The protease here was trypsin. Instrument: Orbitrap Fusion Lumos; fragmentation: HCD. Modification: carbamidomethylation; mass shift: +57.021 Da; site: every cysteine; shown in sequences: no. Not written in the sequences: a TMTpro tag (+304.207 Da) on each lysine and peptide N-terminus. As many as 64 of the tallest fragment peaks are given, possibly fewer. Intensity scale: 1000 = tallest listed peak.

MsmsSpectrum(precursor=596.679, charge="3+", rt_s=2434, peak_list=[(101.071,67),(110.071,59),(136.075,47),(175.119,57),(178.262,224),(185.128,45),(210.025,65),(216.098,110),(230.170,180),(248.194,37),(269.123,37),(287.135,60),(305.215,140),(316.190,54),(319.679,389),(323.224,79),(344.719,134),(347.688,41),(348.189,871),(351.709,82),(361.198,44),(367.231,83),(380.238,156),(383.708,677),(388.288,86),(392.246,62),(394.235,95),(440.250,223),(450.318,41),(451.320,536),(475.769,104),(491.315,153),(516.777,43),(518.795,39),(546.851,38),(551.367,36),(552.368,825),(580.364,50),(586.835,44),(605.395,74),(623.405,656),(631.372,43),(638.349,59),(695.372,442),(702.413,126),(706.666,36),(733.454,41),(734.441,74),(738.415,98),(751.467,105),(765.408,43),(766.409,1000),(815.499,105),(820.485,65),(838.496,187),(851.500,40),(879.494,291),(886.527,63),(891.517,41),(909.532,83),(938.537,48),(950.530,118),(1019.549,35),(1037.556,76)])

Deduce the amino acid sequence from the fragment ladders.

Neutral precursor mass: 1787.015 Da, from m/z 596.679 at charge 3+.

y ladder, read from the C-terminal end, beginning with water plus a proton (19.018):
y1 451.320: +432.302 = K(+304.21)
y2 552.368: +101.048 = T
y3 623.405: +71.037 = A
y4 751.467: +128.062 = Q
y5 838.496: +87.029 = S
y6 909.532: +71.036 = A
Spacing between the final y ion and MH+: 878.49 = unidentified residues

Starting from a proton (1.007), the b series reads from the N-terminus:
b1 392.246: +391.239 = S with the terminal +304.21
b2 491.315: +99.069 = V
b3 638.349: +147.034 = M(+15.99)
b4 695.372: +57.023 = G
b5 766.409: +71.037 = A
b6 879.494: +113.085 = L/I
b7 950.530: +71.036 = A
b8 1037.556: +87.026 = S

The peptide assignment is SVM[+15.9949]GALASQATK, for which the calculated mass is 1787.011 Da. Note that the steps do not separate L from I.

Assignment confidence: confident, 99%
Peak labels: {"Q immonium": 101.07, "internal AL": 185.13, "internal SQ": 216.10, "internal ASQ-H2O": 269.12, "internal ASQ": 287.14, "tag ion": 305.22, "y4-H2O 2+": 367.23, "b1": 392.25, "y1": 451.32, "b2": 491.32, "y2": 552.37, "y3-H2O": 605.40, "y3": 623.41, "b4-CH4SO": 631.37, "b3": 638.35, "b4": 695.37, "b5-CH4SO": 702.41, "y4-H2O": 733.45, "y4-NH3": 734.44, "a5": 738.42, "y4": 751.47, "b5": 766.41, "b6-CH4SO": 815.50, "y5-H2O": 820.49, "y5": 838.50, "a6": 851.50, "b6": 879.49, "b7-CH4SO": 886.53, "y6-H2O": 891.52, "y6": 909.53, "b7": 950.53, "b8-H2O": 1019.55, "b8": 1037.56}